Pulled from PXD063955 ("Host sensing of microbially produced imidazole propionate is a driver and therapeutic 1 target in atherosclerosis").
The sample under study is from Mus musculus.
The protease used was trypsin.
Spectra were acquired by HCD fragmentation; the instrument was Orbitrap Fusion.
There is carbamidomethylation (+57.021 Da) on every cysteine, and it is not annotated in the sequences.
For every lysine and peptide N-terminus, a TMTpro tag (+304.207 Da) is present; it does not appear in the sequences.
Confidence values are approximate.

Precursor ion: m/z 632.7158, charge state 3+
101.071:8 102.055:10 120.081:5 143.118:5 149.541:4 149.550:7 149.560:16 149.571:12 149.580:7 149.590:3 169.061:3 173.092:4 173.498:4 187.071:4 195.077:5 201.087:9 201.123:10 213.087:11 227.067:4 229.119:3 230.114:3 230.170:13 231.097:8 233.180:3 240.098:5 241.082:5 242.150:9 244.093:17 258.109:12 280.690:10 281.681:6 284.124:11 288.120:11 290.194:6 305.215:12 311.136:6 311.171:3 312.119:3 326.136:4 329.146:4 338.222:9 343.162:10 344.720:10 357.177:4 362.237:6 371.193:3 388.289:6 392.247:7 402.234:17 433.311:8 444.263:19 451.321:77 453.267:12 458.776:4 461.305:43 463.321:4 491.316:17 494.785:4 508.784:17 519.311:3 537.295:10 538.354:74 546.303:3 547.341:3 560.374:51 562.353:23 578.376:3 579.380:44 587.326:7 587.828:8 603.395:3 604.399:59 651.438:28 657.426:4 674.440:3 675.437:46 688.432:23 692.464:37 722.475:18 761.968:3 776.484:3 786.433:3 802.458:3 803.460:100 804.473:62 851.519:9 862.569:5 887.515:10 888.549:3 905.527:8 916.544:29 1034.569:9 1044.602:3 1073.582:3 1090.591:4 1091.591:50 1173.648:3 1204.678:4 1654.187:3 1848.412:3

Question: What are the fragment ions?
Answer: 451.32 = y1, 804.47 = b5, 604.40 = b3, 1091.59 = b8, 675.44 = b4, 579.38 = y2, 692.46 = y3, 562.35 = y2-NH3, 491.32 = b2, 305.22 = tag ion, 288.12 = int TEG, 102.06 = imm E, 887.52 = b6-H2O, 338.22 = y3-NH3++, 1034.57 = b7, 905.53 = b6, 101.07 = imm Q, 433.31 = y1-H2O, 392.25 = b1, 290.19 = y2++, 281.68 = y2-NH3++, 862.57 = y5, 1204.68 = b9, 657.43 = b4-H2O, 463.32 = a2, 776.48 = a5, 1073.58 = b8-H2O

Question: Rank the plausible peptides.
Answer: {"SVLAETEGILQK": "99%"}

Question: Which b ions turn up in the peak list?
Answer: b1, b2, b3, b4, b5, b6, b7, b8 and b9.

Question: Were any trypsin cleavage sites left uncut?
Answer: No missed sites.

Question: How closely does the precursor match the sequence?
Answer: Against the calculated m/z of 632.7148, the error is +1.6 ppm.